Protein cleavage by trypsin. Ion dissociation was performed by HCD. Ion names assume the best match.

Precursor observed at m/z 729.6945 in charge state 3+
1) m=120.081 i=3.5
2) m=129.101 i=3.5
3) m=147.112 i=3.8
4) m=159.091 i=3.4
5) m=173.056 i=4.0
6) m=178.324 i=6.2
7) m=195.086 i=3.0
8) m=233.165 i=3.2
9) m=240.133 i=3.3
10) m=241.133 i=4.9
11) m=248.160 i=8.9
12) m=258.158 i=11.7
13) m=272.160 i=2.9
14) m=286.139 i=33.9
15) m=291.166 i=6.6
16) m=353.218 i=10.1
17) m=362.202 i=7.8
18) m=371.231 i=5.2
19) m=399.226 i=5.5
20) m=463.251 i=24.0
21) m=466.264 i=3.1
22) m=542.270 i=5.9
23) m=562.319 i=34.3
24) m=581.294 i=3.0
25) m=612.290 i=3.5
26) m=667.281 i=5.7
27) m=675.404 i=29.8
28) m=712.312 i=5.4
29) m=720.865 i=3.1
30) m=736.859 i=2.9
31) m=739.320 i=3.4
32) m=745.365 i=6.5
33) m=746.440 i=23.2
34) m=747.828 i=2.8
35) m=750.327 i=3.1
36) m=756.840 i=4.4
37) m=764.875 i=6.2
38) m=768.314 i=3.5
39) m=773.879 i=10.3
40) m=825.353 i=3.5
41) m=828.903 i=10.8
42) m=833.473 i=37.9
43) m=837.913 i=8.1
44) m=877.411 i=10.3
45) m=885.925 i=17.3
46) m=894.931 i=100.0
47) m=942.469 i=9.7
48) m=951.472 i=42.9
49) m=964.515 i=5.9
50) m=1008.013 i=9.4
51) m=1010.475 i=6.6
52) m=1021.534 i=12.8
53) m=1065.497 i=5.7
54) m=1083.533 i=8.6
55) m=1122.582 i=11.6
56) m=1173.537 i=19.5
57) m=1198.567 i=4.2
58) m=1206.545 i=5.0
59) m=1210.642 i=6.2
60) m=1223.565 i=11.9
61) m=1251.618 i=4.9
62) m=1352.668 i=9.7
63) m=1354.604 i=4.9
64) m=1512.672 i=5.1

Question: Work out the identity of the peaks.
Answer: 147.112 = y1 +K, 291.166 = y3 +GS, 362.202 = y4 +A, 463.251 = y5 +T, 562.319 = y6 +V, 675.404 = y7 +I, 746.440 = y8 +A, 833.473 = y9 +S, 964.515 = y10 +M, 1021.534 = y11 +G, 1122.582 = y12 +T, 1251.618 = y13 +E, 1352.668 = y14 +T, 745.365 = y15++ +H, 773.879 = y16++ +G, 837.913 = y17++ +Q, 894.931 = y18++ +N, 951.472 = y19++ +I, 1008.013 = y20++ +L, 173.056 = b2 +GD, 286.139 = b3 +L, 399.226 = b4 +I, 1065.497 = b10, 1223.565 = b12 +TG, 612.290 = b12++, 1354.604 = b13 +M, 1512.672 = b15 +SA, 756.840 = b15++, 129.101 = y1-H2O, 736.859 = y15-NH3++, 764.875 = y16-H2O++, 828.903 = y17-H2O++, 885.925 = y18-H2O++, 942.469 = y19-H2O++, 1206.545 = b12-NH3, 712.312 = b14-H2O++, 747.828 = b15-H2O++, 371.231 = a4, 195.086 = internal GH, 272.160 = internal SAI

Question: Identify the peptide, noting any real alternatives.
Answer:
* GDLINQGHTETGMSAIVTAGSK, probability 99%

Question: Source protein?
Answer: RHTO0S06e01882g1_1 (RHTO0S_06e01882g, A0A061AW78, Rhodotorula toruloides), residues 51 to 72 (shared; other genes: 1).

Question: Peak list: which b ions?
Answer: b2, b3, b4, b10, b12, b13 and b15.

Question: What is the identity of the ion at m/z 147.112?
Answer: The identity of the m/z 147.112 peak is y1: the last residue (K), charge 1+.

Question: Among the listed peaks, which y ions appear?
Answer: y1, y3, y4, y5, y6, y7, y8, y9, y10, y11, y12, y13, y14, y15, y16, y17, y18, y19 and y20.